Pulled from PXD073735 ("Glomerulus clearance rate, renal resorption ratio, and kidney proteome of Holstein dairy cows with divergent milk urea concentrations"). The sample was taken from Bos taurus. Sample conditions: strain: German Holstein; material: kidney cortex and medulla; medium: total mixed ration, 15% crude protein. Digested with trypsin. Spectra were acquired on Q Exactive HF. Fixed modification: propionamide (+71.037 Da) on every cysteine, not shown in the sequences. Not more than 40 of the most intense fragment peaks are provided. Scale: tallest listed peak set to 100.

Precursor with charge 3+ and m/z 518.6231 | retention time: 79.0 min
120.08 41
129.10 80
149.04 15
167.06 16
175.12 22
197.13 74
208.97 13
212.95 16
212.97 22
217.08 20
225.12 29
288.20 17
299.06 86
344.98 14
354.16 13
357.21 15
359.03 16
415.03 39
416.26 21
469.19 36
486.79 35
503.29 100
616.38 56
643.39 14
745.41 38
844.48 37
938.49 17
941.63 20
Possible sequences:
#1 [-17.0265]-QLEDLKVELSQLR [0.99]
Molecular formula: C68H116N18O23
Precursor mass error: +0.9 ppm
Cleavages seen: 11 of 12
Neutral mass: 1552.847 Da
Order taken from the database: Q1-L2
Ions assigned:
| m/z | ion |
|---|---|
| 175.12 | y1 |
| 288.20 | y2 |
| 416.26 | y3 |
| 503.29 | y4 |
| 616.38 | y5 |
| 745.41 | y6 |
| 844.48 | y7 |
| 486.79 | y8^2 |
| 225.12 | b2 |
| 354.16 | b3 |
| 469.19 | b4 |
| 938.49 | b8 |
| 197.13 | a2 |
| 357.21 | internal DLK |